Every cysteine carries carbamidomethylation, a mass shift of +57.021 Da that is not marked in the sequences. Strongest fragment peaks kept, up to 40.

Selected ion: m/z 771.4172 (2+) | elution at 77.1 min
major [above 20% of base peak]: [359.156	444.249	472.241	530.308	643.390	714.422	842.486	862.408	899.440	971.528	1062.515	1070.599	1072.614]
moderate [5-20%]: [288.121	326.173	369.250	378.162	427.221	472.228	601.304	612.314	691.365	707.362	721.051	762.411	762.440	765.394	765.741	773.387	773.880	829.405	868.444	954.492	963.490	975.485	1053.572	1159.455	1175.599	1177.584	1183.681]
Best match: TADAIVEQALNQLR
Conf.: near certain
Calculated monoisotopic mass: 1540.8209 Da; Error: -0.7 ppm; Backbone bonds with an ion: 8 of 13; Neutral mass: 1540.820 Da; Order not fixed by the main ion series: T1-D3, N11-R14
Annotated peaks:
y4 530.308
y5 643.390
y6 714.422
y7 842.486
y8 971.528
y9 1070.599
y10 1183.681
b3 288.121
b4 359.156
b5 472.241
b9 899.440
y8-NH3 954.492
y9-NH3 1053.572
a5 444.249
precursor-H2O²⁺ 762.411

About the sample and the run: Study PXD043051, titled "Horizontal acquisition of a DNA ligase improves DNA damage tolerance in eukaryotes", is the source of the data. Organism(s): Adineta vaga. The sample: material: whole animal soluble protein extract. Protein digestion was performed with trypsin. Which instrument? timsTOF Pro.